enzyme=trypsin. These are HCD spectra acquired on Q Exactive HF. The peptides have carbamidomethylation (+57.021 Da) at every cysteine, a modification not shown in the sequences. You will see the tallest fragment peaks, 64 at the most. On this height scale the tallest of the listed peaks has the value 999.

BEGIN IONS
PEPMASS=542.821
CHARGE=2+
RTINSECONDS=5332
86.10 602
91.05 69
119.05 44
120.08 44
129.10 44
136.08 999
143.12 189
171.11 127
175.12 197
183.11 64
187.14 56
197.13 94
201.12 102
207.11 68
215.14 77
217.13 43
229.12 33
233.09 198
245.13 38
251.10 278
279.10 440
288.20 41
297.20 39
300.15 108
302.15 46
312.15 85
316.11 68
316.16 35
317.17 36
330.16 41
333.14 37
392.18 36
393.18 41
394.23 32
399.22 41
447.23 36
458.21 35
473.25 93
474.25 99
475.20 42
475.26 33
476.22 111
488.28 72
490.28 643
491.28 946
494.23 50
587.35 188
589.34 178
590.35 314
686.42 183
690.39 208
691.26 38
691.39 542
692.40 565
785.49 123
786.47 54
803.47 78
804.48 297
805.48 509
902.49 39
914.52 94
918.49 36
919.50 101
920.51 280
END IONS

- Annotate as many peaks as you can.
  175.12 = y1 +R; 288.20 = y2 +L; 488.28 = y4 +AE; 587.35 = y5 +V; 686.42 = y6 +V; 785.49 = y7 +V; 914.52 = y8 +E; 171.11 = b2 +GI; 300.15 = b3 +E; 399.22 = b4 +V; 143.12 = a2; 86.10 = immonium L/I

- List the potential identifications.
  GIEVVVAELR - high, 99%

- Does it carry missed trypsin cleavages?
  It has none.